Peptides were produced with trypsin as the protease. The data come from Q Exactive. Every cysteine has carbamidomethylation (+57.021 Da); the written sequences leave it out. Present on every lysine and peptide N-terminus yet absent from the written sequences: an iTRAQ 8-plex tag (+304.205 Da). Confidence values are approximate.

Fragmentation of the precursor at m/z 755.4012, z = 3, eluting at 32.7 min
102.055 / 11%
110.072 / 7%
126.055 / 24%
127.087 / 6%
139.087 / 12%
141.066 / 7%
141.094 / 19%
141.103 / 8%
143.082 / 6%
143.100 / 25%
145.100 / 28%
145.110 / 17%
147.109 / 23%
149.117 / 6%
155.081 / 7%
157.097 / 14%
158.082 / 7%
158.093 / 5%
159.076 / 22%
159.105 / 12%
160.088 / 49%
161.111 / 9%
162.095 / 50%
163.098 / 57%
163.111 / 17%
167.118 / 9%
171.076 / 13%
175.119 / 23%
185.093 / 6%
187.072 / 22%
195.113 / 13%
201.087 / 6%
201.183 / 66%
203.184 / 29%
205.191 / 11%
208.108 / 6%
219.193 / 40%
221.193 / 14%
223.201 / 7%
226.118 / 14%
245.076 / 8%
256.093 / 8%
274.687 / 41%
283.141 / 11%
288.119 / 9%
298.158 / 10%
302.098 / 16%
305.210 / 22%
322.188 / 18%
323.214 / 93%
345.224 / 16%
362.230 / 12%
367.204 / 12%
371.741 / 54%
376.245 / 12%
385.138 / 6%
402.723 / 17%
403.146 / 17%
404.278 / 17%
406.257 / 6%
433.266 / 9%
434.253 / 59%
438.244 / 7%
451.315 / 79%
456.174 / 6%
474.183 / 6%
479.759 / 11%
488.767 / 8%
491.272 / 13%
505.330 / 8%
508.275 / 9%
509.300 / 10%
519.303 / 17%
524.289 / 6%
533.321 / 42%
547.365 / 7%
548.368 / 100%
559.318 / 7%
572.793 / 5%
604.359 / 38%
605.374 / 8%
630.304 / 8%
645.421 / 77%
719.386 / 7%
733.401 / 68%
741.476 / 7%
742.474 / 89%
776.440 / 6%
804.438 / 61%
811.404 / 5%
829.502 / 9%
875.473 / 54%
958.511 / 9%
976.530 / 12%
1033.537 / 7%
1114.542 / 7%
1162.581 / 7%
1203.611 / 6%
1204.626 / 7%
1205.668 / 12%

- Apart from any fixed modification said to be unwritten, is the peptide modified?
  No reportable modification.

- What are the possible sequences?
  EVAEAATGEDASSPPPK, 0.99

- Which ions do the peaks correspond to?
  immonium E: 102.055
internal-TG-H2O: 141.066
internal-AA: 143.082
internal-SP-CO: 157.097
internal-TG: 159.076
internal-PP-CO: 167.118
internal-SP: 185.093
internal-GE: 187.072
internal-PP: 195.113
internal-AE: 201.087
internal-ED: 245.076
y_2^2+: 274.687
internal-TGE: 288.119
internal-GED: 302.098
intact tag: 305.210
y_3^2+: 323.214
y_4^2+: 371.741
internal-TGED: 403.146
a_1: 406.257
b_1: 434.253
y_1: 451.315
a_2: 505.330
b_2: 533.321
y_2: 548.368
b_3: 604.359
y_3: 645.421
b_4: 733.401
y_4: 742.474
a_5: 776.440
b_5: 804.438
y_5: 829.502
b_6: 875.473
b_7-H2O: 958.511
b_7: 976.530
b_8: 1033.537
b_9: 1162.581

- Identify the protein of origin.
  Synaptic vesicle membrane protein VAT-1 homolog (VAT1, Q99536), residues 6 to 22.